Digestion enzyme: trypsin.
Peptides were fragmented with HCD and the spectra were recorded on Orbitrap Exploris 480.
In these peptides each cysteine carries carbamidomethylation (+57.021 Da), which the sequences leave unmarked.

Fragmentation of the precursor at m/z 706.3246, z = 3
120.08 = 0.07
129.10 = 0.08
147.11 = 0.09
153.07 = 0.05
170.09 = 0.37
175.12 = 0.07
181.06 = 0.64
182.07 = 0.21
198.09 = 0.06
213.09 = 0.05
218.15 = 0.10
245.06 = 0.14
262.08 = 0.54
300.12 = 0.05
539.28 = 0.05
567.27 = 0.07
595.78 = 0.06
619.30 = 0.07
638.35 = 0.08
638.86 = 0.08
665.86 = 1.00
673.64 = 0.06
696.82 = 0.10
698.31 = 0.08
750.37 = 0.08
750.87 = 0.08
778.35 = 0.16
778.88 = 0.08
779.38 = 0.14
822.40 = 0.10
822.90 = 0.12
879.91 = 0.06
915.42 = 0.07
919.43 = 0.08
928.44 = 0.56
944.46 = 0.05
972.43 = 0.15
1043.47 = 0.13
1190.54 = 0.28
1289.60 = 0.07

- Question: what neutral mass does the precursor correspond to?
  2115.952 Da, the result of (m/z minus 1.00728) times 3.

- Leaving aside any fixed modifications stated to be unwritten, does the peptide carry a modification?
  Yes. The peptide carries the following: oxidation on M2.

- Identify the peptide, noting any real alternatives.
  NM(+15.99)PDSGPLVFAGHGSSAEEAK (near certain)

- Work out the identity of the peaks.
  F immonium: 120.08
y1-H2O: 129.10
y1: 147.11
b2-CH4SO: 198.09
int. PD: 213.09
y2: 218.15
b2-NH3: 245.06
b2: 262.08
int. PDS: 300.12
int. PDSGPL: 567.27
y12²⁺: 595.78
y15²⁺: 750.37
y15²⁺ isotope: 750.87
y8: 778.35
y16²⁺: 778.88
y17²⁺: 822.40
y17²⁺ isotope: 822.90
y18²⁺: 879.91
y9: 915.42
y19-H2O²⁺: 919.43
y19²⁺: 928.44
y10: 972.43
y11: 1043.47
y12: 1190.54
y13: 1289.60

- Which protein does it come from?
  DRBM domain-containing protein (rde-4, G5EBF5), residues 347 to 367.